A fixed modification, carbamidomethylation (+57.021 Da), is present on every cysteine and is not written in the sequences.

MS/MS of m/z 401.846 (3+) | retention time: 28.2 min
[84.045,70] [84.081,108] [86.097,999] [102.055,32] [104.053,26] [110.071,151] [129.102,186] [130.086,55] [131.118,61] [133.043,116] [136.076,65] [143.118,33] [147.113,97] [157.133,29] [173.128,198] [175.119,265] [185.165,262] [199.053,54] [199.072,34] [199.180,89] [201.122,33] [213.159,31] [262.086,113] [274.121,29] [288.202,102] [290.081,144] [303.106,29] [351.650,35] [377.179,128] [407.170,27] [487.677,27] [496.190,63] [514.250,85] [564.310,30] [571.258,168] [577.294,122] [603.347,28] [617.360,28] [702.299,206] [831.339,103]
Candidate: VLCEMGHSDR
P(correct): 99%
PTMs: only the fixed ones
Calculated monoisotopic mass: 1202.5172 Da
Order not fixed by the main ion series: V1-L2, G6-H7, S8-D9
Fragment annotation: 175.119 = y1, 377.179 = y3, 571.258 = y5, 702.299 = y6, 351.650 = y6 2+, 831.339 = y7, 496.190 = y8 2+, 213.159 = b2, 407.170 = y7-H2O 2+, 487.677 = y8-NH3 2+, 185.165 = a2, 262.086 = CE-CO internal, 274.121 = LC internal, 290.081 = CE internal, 84.045 = imm E-H2O, 86.097 = imm L/I, 102.055 = imm E, 104.053 = imm M, 110.071 = imm H, 133.043 = imm C(cam)

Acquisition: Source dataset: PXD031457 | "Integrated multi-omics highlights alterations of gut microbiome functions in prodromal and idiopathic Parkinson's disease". Sample details: organism: human gut metagenome; material: feces. The digesting enzyme was trypsin. Mass spectrometer: Q Exactive HF.